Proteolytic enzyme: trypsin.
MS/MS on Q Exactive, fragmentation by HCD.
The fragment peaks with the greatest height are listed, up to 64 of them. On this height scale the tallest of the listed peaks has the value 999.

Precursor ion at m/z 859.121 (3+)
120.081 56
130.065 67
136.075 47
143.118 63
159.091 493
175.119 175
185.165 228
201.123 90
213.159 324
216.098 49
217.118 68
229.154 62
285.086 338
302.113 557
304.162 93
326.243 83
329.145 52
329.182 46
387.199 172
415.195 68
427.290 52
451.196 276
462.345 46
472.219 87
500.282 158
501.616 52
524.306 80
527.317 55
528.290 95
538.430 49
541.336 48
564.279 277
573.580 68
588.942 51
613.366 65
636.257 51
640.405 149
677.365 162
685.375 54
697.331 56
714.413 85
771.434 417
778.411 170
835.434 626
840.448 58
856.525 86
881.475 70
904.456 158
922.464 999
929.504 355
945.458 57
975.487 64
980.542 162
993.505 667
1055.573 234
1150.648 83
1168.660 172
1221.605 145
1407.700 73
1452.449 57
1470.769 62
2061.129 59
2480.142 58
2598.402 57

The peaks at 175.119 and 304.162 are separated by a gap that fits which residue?
Difference 129.043, in line with glutamate (E) (residue mass 129.043).

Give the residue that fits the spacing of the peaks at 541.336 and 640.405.
Observed difference: 99.069. Matching residue: valine (V). Residue mass: 99.068.

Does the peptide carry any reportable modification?
Yes, the following: oxidation on M22.

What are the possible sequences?
VLLTNVDGSVGIWDLASGTLLM(ox)ER, high, 99%

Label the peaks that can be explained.
  159.091 imm W
  175.119 y1
  185.165 a2
  213.159 b2
  216.098 internal TN
  302.113 internal WD
  304.162 y2
  326.243 b3
  329.145 internal NVD
  329.182 internal LTN
  387.199 y3-CH4SO
  415.195 internal IWD
  427.290 b4
  451.196 y3
  472.219 internal GIWD
  500.282 y4-CH4SO
  524.306 b5-NH3
  541.336 b5
  564.279 y4
  613.366 y5-CH4SO
  640.405 b6
  677.365 y5
  714.413 y6-CH4SO
  771.434 y7-CH4SO
  778.411 y6
  835.434 y7
  881.475 b9-H2O
  904.456 y8-H2O
  922.464 y8
  929.504 y9-CH4SO
  975.487 y9-H2O
  980.542 b10-H2O
  993.505 y9
  1055.573 b11
  1150.648 b12-H2O
  1168.660 b12
  1221.605 y11
  1407.700 y12

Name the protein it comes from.
Uncharacterized protein (THSYN_09055, A0A2K8U6B5), residues 196 to 219.

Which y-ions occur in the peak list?
y1, y2, y3, y4, y5, y6, y7, y8, y9, y11 and y12.